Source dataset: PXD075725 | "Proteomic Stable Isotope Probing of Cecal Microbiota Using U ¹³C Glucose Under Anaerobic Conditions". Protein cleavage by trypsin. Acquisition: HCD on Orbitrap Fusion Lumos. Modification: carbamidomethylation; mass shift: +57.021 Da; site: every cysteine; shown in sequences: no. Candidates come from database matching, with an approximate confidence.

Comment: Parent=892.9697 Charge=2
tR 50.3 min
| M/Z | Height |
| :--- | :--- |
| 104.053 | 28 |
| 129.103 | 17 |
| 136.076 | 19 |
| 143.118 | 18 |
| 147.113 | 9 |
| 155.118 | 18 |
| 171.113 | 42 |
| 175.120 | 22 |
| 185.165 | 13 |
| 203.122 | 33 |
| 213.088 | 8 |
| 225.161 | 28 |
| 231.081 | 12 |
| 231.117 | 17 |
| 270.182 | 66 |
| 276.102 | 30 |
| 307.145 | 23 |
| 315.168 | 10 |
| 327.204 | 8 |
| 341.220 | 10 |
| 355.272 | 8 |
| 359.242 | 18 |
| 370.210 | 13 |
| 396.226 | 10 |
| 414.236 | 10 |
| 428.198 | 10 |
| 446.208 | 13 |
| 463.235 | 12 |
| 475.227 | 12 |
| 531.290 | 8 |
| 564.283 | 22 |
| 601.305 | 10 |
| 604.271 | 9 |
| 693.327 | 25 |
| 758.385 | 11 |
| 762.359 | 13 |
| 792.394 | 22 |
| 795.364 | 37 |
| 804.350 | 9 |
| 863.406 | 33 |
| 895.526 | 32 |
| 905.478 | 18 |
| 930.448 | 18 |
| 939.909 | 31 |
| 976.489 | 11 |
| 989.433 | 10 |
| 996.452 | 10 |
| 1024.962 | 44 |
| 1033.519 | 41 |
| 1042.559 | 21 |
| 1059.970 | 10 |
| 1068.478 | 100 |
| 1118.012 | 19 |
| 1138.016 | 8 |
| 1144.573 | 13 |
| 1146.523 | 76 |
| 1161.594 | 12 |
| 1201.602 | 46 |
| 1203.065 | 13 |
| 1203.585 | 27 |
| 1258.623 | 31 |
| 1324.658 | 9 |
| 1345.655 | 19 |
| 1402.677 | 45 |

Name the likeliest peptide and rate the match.
VAVIGSGPAGLTCAGDLAR
Confidence: 99%

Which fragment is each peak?
143.118 [a2]; 171.113 [b2]; 175.120 [y1]; 270.182 [b3]; 315.168 [internal IGSG]; 341.220 [internal AVIG]; 359.242 [y3]; 446.208 [internal LTCA]; 531.290 [y5]; 601.305 [y12 2+]; 693.327 [y15-NH3 2+]; 758.385 [y16 2+]; 762.359 [y7]; 863.406 [y8]; 976.489 [y9]; 1033.519 [y10]; 1201.602 [y12]; 1258.623 [y13]; 1345.655 [y14]; 1402.677 [y15]

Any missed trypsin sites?
No missed sites.

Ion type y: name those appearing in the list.
y1, y3, y5, y7, y8, y9, y10, y12, y13, y14, y15 and y16.

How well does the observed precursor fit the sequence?
theoretical_mz=892.9698; error=-0.1 ppm.